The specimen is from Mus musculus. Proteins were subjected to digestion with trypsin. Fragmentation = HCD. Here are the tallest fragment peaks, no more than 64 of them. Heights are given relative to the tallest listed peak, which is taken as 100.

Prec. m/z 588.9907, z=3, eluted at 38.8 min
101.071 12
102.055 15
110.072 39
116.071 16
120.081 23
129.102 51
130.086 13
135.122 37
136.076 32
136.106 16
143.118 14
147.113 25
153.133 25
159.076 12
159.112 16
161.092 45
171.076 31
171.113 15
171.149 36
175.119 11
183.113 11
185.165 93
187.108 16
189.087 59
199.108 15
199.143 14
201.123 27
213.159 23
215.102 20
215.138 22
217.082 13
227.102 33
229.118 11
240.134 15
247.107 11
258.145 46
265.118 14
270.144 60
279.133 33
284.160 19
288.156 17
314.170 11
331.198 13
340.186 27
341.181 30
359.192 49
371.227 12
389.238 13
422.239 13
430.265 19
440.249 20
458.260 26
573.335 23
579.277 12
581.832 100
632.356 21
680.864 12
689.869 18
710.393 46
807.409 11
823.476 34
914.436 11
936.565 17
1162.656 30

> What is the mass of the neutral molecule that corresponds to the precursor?
The value is 1763.950 Da, the product of (m/z − 1.00728) and 3.

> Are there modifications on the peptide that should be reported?
No, nothing to report.

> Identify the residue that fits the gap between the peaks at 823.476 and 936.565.
Difference 113.089, in line with leucine or isoleucine (L/I) (residue mass 113.084).

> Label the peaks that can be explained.
ion	m/z
y1	147.113
y5	573.335
y6	710.393
y7	823.476
y8	936.565
y10	1162.656
y10++	581.832
y11++	632.356
y12++	689.869
b2	189.087
b3	288.156
y1-H2O	129.102
y1-NH3	130.086
y12-H2O++	680.864
b2-H2O	171.076
b3-H2O	270.144
a2	161.092
internal VVD	314.170
internal PEI	340.186
imm. Q	101.071
imm. E	102.055
imm. H	110.072

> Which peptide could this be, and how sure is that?
TSVVDTPEIIHAQQVK (confidence 99%)

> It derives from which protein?
Nebulin (Neb, A0A571BF58), residues 6820 to 6835 (shared; other genes: 1).

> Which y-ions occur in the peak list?
y1, y5, y6, y7, y8, y10, y11 and y12.